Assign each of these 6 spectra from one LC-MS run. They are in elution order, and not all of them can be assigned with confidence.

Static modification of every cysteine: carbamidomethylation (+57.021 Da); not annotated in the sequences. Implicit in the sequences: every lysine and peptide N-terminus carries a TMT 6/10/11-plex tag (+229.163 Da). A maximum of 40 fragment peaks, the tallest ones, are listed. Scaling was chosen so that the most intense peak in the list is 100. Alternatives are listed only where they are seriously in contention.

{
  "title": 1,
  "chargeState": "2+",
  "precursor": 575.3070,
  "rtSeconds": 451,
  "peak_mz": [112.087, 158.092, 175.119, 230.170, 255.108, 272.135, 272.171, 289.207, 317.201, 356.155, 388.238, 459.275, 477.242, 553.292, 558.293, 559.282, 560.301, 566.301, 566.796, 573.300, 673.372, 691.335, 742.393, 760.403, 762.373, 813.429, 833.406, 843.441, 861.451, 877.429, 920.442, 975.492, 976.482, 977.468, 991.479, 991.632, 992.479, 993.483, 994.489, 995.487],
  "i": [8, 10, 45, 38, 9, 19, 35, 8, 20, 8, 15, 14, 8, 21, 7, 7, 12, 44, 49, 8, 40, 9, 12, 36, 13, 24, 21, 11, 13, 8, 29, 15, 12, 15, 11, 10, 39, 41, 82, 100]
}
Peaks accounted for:
y1+ +R 175.12
y4+ +STN 477.24
y6+ +DV 691.34
y7+ +A 762.37
y8+ +A 833.41
b1+ +S 317.20
b2+ +A 388.24
b3+ +A 459.28
b5+ +DV 673.37
b6+ +S 760.40
b7+ +T 861.45
b8+ +N 975.49
y1-NH3+ 158.09
y2-NH3+ 272.14
y5-H2O+ 558.29
y5-NH3+ 559.28
b6-H2O+ 742.39
b7-H2O+ 843.44
a1+ 289.21
precursor-H2O++ 566.30
precursor-NH3++ 566.80
imm. R-NH3 112.09
intact tag 230.17
Potential peptides:
  SAADVSTNR [99%]
Molecular formula: C43[13C]4H81N14[15N]O18 | Monoisotopic mass: 1148.5989 Da | Peptide ends: one end was not made by the enzyme

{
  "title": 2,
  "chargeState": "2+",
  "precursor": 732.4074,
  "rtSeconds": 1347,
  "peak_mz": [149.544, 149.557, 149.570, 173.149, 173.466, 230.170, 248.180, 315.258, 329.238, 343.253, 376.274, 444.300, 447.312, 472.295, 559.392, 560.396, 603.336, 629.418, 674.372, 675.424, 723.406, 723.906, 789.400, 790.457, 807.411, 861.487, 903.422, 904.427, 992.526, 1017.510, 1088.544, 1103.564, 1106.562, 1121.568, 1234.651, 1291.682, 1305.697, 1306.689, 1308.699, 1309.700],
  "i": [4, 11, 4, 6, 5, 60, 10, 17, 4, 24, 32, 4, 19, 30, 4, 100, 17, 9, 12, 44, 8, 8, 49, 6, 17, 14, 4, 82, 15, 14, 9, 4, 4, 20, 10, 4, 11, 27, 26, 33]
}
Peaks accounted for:
y1+ +K 376.27
y2+ +A 447.31
y3+ +L 560.40
y4+ +N(deam) 675.42
y6+ +AD 861.49
y7+ +M 992.53
y8+ +E 1121.57
b1+ +I 343.25
b2+ +E 472.30
b3+ +M 603.34
b4+ +A 674.37
b5+ +D 789.40
b6+ +N(deam) 904.43
b7+ +L 1017.51
b8+ +A 1088.54
y8-H2O+ 1103.56
a1+ 315.26
a2+ 444.30
precursor-H2O++ 723.41
intact tag 230.17
precursor-H2O++ M+1 723.91
Potential peptides:
  IEMADN(deam)LAK [99%]
Molecular formula: C58[13C]8H112N12[15N]2O20S | Monoisotopic mass: 1462.8107 Da

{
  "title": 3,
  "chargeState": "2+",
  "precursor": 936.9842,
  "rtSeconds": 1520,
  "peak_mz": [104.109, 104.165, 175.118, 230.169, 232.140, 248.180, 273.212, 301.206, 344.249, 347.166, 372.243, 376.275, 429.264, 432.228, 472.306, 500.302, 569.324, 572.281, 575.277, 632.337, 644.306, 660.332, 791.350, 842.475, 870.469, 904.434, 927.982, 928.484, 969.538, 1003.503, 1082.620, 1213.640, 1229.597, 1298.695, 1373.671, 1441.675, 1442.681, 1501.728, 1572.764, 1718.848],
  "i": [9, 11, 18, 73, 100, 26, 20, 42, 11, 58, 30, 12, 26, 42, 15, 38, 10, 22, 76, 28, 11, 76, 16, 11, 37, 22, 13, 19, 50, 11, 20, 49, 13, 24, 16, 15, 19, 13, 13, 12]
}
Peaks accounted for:
y1+ +R 175.12
y2+ +G 232.14
y3+ +D 347.17
y5+ +ID 575.28
y11+ 1572.76
b1+ +A 301.21
b7+ 1298.70
a1+ 273.21
precursor-H2O++ 927.98
intact tag 230.17
precursor-H2O++ M+1 928.48
Potential peptides:
  ARKM(ox)ADEIDDGR with a sodium ion in place of a proton (+21.982 Da); the site is not settled [40%]

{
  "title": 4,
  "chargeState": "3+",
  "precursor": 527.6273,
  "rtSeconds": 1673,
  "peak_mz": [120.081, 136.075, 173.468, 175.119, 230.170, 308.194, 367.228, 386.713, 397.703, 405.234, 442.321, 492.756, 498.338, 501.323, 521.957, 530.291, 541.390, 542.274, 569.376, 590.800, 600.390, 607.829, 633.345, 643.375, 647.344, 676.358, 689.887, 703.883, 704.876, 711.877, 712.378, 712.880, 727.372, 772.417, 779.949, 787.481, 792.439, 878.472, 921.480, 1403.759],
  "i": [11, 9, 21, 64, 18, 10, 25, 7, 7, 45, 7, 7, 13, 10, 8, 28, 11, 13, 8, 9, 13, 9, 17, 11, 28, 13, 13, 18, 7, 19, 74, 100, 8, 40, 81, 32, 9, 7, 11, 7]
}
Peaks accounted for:
y1+ +R 175.12
y4+ +PLL 498.34
y5+ +A 569.38
y7+ +AF 787.48
y10++ +YIE(na) 607.83
b1+ +H 367.23
b2+ +Y 530.29
b3+ +I 643.38
b4++ +E(na) 397.70
b7++ +AFA 542.27
b8++ +P 590.80
b9++ +L 647.34
b10++ +L 703.88
y8-NH3+ 921.48
precursor-NH3+++ 521.96
imm. F 120.08
imm. Y 136.08
intact tag 230.17
Potential peptides:
  HYIEAFAPLLR plus a sodium ion in place of a proton (+21.982 Da), site not determined [90%]

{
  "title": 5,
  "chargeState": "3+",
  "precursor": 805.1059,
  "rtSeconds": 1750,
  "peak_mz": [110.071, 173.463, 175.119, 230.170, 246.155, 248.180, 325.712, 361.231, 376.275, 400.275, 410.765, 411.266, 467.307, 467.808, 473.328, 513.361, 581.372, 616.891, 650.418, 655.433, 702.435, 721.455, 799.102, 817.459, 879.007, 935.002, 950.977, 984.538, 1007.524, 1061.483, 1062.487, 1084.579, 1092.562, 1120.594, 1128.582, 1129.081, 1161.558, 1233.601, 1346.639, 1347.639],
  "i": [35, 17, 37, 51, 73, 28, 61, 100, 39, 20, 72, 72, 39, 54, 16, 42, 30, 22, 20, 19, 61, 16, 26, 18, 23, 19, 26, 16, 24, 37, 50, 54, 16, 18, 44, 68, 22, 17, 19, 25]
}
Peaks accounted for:
y1+ +R 175.12
y2+ +A 246.16
y18++ 950.98
y19++ +L 1007.52
b2+ +GI 400.28
b3+ +L 513.36
b4+ +H 650.42
b4++ 325.71
b5+ +A 721.46
b5++ 361.23
b6++ +V 410.77
b7++ +L 467.31
b16++ 935.00
b17++ +V 984.54
b19++ +AE 1084.58
precursor-H2O+++ 799.10
imm. H 110.07
intact tag 230.17
b6++ M+1 411.27
Potential peptides:
  GILHAVLINAVGSENEVAEAR and a sodium ion in place of a proton (+21.982 Da), position not fixed by the fragments [90%]

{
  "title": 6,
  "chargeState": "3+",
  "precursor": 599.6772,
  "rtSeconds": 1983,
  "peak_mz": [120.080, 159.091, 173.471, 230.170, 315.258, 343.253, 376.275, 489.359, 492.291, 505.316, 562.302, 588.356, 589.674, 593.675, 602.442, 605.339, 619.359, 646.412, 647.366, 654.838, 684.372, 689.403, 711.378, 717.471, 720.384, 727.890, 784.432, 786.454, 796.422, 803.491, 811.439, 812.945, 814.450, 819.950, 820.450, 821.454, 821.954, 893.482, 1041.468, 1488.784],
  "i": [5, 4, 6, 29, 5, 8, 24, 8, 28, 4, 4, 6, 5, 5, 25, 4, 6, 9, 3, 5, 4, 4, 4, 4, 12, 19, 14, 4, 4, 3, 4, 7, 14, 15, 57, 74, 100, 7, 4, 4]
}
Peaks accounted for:
y1+ +K 376.28
y2+ +L 489.36
y3+ +L 602.44
y6++ +MLD(na) 492.29
y8++ +PE 605.34
y10++ +AS 684.37
y11++ +S 727.89
b1+ +L 343.25
b4+ +SAS 588.36
b6+ +PE 814.45
a1+ 315.26
a6+ 786.45
precursor-H2O+++ 593.68
intact tag 230.17
Potential peptides:
  LSASPEMLDLLK with a sodium ion in place of a proton (+21.982 Da); the site is not settled [90%]

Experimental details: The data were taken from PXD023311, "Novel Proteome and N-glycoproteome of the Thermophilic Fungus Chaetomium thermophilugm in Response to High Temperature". This sample is of Thermochaetoides thermophila origin. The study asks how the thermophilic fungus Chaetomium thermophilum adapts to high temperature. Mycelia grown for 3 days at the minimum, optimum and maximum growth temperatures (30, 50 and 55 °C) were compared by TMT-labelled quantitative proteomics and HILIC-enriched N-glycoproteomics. Recorded for this sample: strain: CGMCC 3.17990; material: mycelium; medium: CCM medium; time: 3 days growth; temperature: 30, 50 and 55 °C mixed in one TMT set; fraction: 9. enzyme=trypsin. Note that the data were acquired on Q Exactive Plus with HCD fragmentation.